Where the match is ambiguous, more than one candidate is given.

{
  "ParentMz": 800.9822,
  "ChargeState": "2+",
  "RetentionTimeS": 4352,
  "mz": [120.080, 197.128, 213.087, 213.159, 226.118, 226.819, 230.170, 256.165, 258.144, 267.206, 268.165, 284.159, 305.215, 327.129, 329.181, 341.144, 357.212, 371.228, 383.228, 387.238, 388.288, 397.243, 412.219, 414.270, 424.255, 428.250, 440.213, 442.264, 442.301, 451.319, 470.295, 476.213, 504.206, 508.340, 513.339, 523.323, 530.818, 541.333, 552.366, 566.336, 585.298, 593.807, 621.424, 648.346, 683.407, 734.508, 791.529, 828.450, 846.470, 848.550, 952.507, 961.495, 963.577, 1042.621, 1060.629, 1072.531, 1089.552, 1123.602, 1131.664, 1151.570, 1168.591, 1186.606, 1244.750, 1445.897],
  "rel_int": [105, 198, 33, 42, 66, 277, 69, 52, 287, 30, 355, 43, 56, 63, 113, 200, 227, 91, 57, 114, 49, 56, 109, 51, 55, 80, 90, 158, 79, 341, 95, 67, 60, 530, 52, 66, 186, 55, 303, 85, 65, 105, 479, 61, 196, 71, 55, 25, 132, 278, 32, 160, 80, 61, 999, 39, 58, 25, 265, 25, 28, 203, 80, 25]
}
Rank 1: TGVVLAPDGGILGK(tmtpro) 99%
Modifications: a TMTpro tag on K14; Calculated monoisotopic mass: 1599.9520 Da; Precursor mass error: -1.4 ppm; Bonds covered: 11 of 13; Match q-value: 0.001; Order taken from the database: T1-V3
Fragment assignments: 1060.629 (y8), 508.340 (y2), 621.424 (y3), 451.319 (y1), 258.144 (b3), 848.550 (y6), 1131.664 (y9), 357.212 (b4), 341.144 (APDG internal), 530.818 (y8(2+)), 470.295 (b5), 440.213 (PDGGI internal), 566.336 (y9(2+)), 1244.750 (y10), 963.577 (y7), 442.301 (a5), 734.508 (y4), 523.323 (b6-H2O), 327.129 (PDGG internal), 1042.621 (y8-H2O), 305.215 (intact tag), 541.333 (b6), 791.529 (y5), 256.165 (GVV internal), 513.339 (a6), 213.159 (VL internal), 213.087 (PD internal)

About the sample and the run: Digestion was done with trypsin. Which instrument? Orbitrap Fusion Lumos.